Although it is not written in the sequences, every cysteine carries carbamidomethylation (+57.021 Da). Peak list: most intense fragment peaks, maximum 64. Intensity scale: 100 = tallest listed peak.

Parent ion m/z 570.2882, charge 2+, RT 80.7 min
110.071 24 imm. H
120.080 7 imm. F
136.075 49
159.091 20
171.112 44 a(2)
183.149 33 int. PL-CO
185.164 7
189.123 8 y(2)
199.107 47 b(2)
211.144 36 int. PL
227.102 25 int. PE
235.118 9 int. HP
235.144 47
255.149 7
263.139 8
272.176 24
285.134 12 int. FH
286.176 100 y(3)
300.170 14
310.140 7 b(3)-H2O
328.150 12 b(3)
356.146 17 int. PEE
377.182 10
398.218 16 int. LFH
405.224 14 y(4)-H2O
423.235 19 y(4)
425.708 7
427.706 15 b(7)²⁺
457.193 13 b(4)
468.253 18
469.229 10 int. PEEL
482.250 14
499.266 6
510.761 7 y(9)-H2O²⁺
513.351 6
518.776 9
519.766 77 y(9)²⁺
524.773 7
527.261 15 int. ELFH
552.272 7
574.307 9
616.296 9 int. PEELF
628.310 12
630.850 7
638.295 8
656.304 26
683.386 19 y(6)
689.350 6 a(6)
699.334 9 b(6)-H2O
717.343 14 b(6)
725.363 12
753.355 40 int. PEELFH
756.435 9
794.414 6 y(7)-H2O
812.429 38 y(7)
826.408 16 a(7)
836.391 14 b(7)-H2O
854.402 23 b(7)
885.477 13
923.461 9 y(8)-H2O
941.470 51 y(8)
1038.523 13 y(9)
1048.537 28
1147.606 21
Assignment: TPEELFHPLG
Estimated probability: 99%
Calculated monoisotopic mass: 1138.5659 Da; Precursor mass error: -3.5 ppm; Matched intensity: 67%; Cleavages seen: 7 of 9; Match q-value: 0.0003; Protein's organism: Homo sapiens; Termini: one end was not made by the enzyme

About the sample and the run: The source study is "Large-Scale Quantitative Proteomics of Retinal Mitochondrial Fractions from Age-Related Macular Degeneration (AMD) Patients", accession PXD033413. The material is from Homo sapiens. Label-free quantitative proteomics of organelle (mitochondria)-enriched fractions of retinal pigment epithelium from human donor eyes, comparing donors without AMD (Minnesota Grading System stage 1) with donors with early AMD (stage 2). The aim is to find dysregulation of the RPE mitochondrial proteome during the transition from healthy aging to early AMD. Recorded for this sample: material: retinal pigment epithelium, organelle-enriched fraction; clinical group: early AMD (Minnesota Grading System stage 2). Peptides were generated by digestion with trypsin. Acquired on Orbitrap Fusion Lumos.